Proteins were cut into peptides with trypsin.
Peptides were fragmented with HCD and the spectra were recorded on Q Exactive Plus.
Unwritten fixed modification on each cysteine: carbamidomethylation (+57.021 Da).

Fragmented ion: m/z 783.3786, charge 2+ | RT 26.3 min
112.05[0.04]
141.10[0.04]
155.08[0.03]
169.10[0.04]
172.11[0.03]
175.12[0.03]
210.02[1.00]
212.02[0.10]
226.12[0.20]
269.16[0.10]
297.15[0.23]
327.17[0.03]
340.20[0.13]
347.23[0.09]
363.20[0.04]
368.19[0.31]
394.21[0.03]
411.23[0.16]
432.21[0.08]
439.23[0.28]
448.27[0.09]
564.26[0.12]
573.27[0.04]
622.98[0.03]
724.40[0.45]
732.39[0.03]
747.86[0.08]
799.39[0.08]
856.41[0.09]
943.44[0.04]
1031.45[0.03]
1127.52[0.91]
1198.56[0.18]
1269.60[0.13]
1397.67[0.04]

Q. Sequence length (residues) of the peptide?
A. 18 residues.

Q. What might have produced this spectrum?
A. APGAAAPSSGPGPCAAAR
Estimated probability: 0.99

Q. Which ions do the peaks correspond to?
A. 141.10 -> a2; 155.08 -> int. PG; 169.10 -> b2; 175.12 -> y1; 226.12 -> b3; 269.16 -> a4; 297.15 -> b4; 327.17 -> int. AAPS; 340.20 -> a5; 368.19 -> b5; 411.23 -> a6; 439.23 -> b6; 564.26 -> y12(2+); 747.86 -> y17(2+); 799.39 -> y8; 856.41 -> y9; 943.44 -> y10; 1127.52 -> y12; 1198.56 -> y13; 1269.60 -> y14; 1397.67 -> y16

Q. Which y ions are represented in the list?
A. y1, y8, y9, y10, y12, y13, y14, y16 and y17.

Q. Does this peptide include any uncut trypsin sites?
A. No missed sites.